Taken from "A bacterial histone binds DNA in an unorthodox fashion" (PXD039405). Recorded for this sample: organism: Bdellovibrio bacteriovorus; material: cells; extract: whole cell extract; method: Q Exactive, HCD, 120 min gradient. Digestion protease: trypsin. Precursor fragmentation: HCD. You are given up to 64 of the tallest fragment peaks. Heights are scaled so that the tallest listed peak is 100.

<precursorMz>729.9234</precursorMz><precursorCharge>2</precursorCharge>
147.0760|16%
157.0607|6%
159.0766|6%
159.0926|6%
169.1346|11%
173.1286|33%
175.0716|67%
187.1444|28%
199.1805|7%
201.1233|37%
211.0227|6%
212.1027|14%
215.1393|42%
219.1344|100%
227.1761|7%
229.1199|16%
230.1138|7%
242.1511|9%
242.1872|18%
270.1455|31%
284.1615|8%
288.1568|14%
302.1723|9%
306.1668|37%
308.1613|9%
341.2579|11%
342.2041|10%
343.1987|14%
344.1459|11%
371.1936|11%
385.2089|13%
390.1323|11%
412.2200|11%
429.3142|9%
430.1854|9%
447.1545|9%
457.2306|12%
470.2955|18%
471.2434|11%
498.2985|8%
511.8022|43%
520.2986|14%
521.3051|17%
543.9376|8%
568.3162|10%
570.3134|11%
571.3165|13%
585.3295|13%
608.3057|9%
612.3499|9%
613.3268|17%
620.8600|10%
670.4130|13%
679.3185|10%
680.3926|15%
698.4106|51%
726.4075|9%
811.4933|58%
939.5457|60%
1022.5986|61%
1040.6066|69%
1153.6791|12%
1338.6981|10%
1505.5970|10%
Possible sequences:
1) IKVEDLLQTLSSL (confident, 99%)
Molecular formula: C65H115N15O22
Calculated monoisotopic mass: 1457.8341 Da
Explained intensity: 76%
Bond coverage: 10 of 12
Observed mass: 1457.832 Da
Order taken from the database: I1-K2, S12-L13
Fragment assignments:
147.0760|16% [int SS-28]
157.0607|6% [int SS-18]
159.0766|6% [?]
159.0926|6% [?]
169.1346|11% [?]
173.1286|33% [?]
175.0716|67% [int SS]
187.1444|28% [int TL-28]
199.1805|7% [int LL-28]
201.1233|37% [y2-18]
211.0227|6% [?]
212.1027|14% [int QT-18]
215.1393|42% [int TL]
219.1344|100% [y2]
227.1761|7% [int LL]
229.1199|16% [int VE]
230.1138|7% [int QT]
242.1511|9% [int LQ]
242.1872|18% [b2]
270.1455|31% [?]
284.1615|8% [int TLS-18]
288.1568|14% [y3-18]
302.1723|9% [int TLS]
306.1668|37% [y3]
308.1613|9% [?]
341.2579|11% [b3]
342.2041|10% [int DLL]
343.1987|14% [int LQT]
344.1459|11% [int VED]
371.1936|11% [?]
385.2089|13% [?]
390.1323|11% [?]
412.2200|11% [?]
429.3142|9% [?]
430.1854|9% [?]
447.1545|9% [?]
457.2306|12% [int VEDL]
470.2955|18% [b4]
471.2434|11% [int EDLL]
498.2985|8% [?]
511.8022|43% [b9-18^2]
520.2986|14% [y5]
521.3051|17% [?]
543.9376|8% [?]
568.3162|10% [?]
570.3134|11% [?]
571.3165|13% [?]
585.3295|13% [b5]
608.3057|9% [?]
612.3499|9% [b11-17^2]
613.3268|17% [?]
620.8600|10% [b11^2]
670.4130|13% [a6]
679.3185|10% [?]
680.3926|15% [b6-18]
698.4106|51% [b6]
726.4075|9% [?]
811.4933|58% [b7]
939.5457|60% [b8]
1022.5986|61% [b9-18]
1040.6066|69% [b9]
1153.6791|12% [b10]
1338.6981|10% [?]
1505.5970|10% [?]